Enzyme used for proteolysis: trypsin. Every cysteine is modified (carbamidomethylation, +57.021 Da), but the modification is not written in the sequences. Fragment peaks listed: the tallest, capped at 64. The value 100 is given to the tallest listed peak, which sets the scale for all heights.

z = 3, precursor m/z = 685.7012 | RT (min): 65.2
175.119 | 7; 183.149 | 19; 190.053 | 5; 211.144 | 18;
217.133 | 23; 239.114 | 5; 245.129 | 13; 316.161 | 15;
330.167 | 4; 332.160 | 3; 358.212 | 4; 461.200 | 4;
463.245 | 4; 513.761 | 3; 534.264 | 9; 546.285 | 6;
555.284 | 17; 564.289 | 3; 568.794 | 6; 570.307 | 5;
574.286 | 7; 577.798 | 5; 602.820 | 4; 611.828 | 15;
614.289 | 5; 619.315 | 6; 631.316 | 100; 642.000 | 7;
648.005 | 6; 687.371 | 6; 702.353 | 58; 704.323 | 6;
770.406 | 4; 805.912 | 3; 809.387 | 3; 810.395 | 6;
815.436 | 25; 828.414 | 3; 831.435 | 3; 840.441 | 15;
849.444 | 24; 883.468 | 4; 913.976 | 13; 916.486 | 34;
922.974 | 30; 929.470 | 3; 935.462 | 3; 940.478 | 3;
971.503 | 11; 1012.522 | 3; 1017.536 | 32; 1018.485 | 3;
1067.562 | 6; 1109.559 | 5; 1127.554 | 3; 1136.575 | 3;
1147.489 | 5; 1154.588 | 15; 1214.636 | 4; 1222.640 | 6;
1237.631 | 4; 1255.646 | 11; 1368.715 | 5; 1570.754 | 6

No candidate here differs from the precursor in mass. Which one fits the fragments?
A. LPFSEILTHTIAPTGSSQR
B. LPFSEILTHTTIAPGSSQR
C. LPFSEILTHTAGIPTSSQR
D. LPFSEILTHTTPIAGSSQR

B

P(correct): 99%
Peak identities: 175.119 is y1; 534.264 is y5; 631.316 is y6; 316.161 is y6 2+; 702.353 is y7; 815.436 is y8; 916.486 is y9; 1017.536 is y10; 1154.588 is y11; 577.798 is y11 2+; 1255.646 is y12; 1368.715 is y13; 849.444 is y16 2+; 922.974 is y17 2+; 971.503 is y18 2+; 648.005 is y18 3+; 211.144 is b2; 358.212 is b3; 574.286 is b5; 687.371 is b6; 570.307 is b10 2+; 614.289 is y6-NH3; 1136.575 is y11-H2O; 568.794 is y11-H2O 2+; 1237.631 is y12-H2O; 619.315 is y12-H2O 2+; 840.441 is y16-H2O 2+; 913.976 is y17-H2O 2+; 1222.640 is b11-H2O; 611.828 is b11-H2O 2+; 183.149 is a2; 217.133 is int. PF-CO; 239.114 is int. TH; 245.129 is int. PF; 330.167 is int. SEI; 332.160 is int. PFS; 461.200 is int. PFSE